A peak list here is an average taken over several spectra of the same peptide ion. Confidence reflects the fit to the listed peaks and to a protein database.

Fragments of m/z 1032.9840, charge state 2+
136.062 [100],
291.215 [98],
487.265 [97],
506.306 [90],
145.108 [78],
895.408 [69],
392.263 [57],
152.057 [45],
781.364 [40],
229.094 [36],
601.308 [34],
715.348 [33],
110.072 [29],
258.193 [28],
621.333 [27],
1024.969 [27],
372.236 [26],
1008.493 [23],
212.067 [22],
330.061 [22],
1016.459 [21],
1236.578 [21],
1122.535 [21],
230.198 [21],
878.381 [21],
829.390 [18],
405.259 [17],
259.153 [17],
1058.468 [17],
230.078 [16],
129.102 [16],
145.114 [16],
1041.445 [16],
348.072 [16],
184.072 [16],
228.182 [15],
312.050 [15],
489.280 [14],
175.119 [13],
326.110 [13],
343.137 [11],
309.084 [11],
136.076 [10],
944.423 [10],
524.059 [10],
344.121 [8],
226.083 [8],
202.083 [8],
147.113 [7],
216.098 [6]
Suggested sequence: (itraq4)-INDNNNNNINC(cam)DNTK(itraq4), 0.99
Modified residues: an iTRAQ 4-plex tag on the N-terminus, carbamidomethylation on C11 and an iTRAQ 4-plex tag on K15
Monoisotopic mass: 2063.9534 Da
Explained intensity: 64%
Bond coverage: 14 of 14
Residues the ladder does not order: none
Interpreted peaks:
ion	m/z
cleaved tag	145.108
ND-CO internal	202.083
NT internal	216.098
NN internal	229.094
ND internal	230.078
a1	230.198
b1	258.193
y1	291.215
NNN internal	343.137
NDN internal	344.121
b2	372.236
y2	392.263
b3	487.265
y3-NH3	489.280
y3	506.306
b4	601.308
y4	621.333
b5	715.348
y5	781.364
b6	829.390
y6-NH3	878.381
y6	895.408
y7	1008.493
y8	1122.535
y9	1236.578

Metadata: The analysed material came from Plasmodium falciparum. The fragments were produced by HCD.